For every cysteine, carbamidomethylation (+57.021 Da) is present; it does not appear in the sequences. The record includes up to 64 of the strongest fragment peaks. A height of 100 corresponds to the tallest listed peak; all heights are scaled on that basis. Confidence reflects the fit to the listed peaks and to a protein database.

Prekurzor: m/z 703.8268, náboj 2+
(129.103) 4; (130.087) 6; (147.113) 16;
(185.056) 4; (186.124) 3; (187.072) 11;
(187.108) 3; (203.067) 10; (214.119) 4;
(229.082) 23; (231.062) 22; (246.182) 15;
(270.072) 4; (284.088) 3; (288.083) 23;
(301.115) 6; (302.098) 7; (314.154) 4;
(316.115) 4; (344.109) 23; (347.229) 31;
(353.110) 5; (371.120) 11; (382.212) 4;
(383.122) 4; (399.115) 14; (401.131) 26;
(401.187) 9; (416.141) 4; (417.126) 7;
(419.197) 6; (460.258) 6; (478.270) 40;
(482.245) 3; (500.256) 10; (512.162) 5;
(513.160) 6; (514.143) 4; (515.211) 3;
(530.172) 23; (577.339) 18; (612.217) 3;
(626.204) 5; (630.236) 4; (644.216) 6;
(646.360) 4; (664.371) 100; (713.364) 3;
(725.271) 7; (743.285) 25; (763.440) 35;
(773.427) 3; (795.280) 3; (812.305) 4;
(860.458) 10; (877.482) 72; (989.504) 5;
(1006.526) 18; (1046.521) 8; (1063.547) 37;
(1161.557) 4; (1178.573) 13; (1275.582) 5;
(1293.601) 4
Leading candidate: (+42.01)-ADDGENVSVMTVK (confidence 0.99)
Modifications: acetylation on the N-terminus | Molecular formula: C57H95N15O24S | Theoretical neutral mass: 1405.6395 Da | Precursor neutral mass: 1405.639 Da | Order taken from the database: none
Fragment matches: {"y(1)-H2O": 129.10, "y(1)-NH3": 130.09, "y(1)": 147.11, "NV-CO internal": 186.12, "GE internal": 187.07, "VS internal": 187.11, "DD-CO internal": 203.07, "NV internal": 214.12, "b(2)": 229.08, "DD internal": 231.06, "y(2)": 246.18, "DGE-H2O internal": 284.09, "DDG internal": 288.08, "GEN internal": 301.12, "DGE internal": 302.10, "a(3)": 316.12, "b(3)": 344.11, "y(3)": 347.23, "b(4)-H2O": 383.12, "b(4)": 401.13, "DGEN internal": 416.14, "DDGE internal": 417.13, "SVMT internal": 419.20, "y(4)-H2O": 460.26, "y(4)": 478.27, "b(5)-H2O": 512.16, "b(5)": 530.17, "y(5)": 577.34, "b(6)-H2O": 626.20, "b(6)": 644.22, "y(6)-H2O": 646.36, "y(6)": 664.37, "b(7)-H2O": 725.27, "b(7)": 743.29, "y(7)": 763.44, "b(8)-H2O": 812.31, "y(8)-NH3": 860.46, "y(8)": 877.48, "y(9)-NH3": 989.50, "y(9)": 1006.53, "y(10)-NH3": 1046.52, "y(10)": 1063.55, "y(11)-NH3": 1161.56, "y(11)": 1178.57, "y(12)-H2O": 1275.58, "y(12)": 1293.60}

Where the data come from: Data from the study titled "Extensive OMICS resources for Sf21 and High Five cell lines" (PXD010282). The study covers Spodoptera frugiperda and Trichoplusia ni. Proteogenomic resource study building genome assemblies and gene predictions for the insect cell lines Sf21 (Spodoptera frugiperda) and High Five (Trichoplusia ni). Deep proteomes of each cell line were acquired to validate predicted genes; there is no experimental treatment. Sample details: strain: High Five; material: cells; extract: tryptic peptides, high pH reversed-phase prefractionated; method: MaxQuant Andromeda peak list, HCD FTMS. The proteins underwent trypsin digestion. Fragment m/z values are singly charged equivalents where a charge could be assigned, and as recorded otherwise.